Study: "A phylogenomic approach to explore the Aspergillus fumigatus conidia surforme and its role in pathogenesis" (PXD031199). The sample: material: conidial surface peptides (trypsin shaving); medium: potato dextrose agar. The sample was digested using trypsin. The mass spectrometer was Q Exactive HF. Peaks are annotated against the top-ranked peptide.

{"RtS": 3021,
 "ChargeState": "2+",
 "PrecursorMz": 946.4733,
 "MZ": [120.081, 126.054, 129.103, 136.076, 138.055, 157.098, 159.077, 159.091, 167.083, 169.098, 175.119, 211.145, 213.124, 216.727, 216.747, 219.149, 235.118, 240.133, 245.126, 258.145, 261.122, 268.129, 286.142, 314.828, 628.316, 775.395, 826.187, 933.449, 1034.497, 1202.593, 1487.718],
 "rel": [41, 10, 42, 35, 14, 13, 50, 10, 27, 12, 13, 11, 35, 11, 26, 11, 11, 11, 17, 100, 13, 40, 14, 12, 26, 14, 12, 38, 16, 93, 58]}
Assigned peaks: 175.119 [y1], 628.316 [y6], 933.449 [y9], 1034.497 [y10], 1202.593 [y12], 1487.718 [y15], 159.077 [b2], 258.145 [b3], 240.133 [b3-18], 169.098 [internal PA], 245.126 [internal FP], 268.129 [internal PST-18], 286.142 [internal PST], 120.081 [immonium F]
Top candidate: SAVFPSTPATGTFGPGQNR
Confidence: 99%
Calculated mass: 1890.9224 Da | Explained intensity: 63%